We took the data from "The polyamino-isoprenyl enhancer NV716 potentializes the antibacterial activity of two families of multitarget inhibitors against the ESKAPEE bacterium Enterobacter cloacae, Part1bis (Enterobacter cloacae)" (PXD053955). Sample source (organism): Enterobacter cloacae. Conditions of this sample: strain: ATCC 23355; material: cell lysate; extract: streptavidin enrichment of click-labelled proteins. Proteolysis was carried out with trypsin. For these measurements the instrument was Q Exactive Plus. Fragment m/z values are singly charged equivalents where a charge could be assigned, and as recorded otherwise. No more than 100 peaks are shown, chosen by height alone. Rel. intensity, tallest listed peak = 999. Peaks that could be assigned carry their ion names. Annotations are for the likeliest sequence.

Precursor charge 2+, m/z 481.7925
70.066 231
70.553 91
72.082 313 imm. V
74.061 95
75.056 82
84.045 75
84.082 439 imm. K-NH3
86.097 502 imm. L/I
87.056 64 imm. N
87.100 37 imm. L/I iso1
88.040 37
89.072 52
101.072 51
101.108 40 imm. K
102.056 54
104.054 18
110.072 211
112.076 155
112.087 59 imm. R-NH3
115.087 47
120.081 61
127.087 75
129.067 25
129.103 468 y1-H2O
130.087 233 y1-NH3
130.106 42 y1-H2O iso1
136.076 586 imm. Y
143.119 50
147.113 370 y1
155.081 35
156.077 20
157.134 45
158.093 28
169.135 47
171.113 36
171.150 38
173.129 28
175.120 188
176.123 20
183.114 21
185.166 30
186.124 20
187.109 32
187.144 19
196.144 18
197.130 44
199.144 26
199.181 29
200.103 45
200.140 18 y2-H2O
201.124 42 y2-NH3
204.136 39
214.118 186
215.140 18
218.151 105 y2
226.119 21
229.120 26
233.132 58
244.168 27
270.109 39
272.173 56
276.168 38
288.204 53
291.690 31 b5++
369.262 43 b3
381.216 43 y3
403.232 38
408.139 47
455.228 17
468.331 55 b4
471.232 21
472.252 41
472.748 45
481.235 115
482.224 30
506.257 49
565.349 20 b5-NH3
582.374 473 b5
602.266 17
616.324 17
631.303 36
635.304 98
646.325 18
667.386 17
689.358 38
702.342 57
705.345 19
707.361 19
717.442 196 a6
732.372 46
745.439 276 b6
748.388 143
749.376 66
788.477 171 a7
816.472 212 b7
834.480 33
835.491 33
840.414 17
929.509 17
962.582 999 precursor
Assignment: RIVVNYAK (confidence 0.95)
Elemental formula: C44H75N13O11; Theoretical neutral mass: 961.5709 Da; Mass error: -0.5 ppm; Cleavages seen: 5 of 7; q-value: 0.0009; Measured neutral mass: 961.570 Da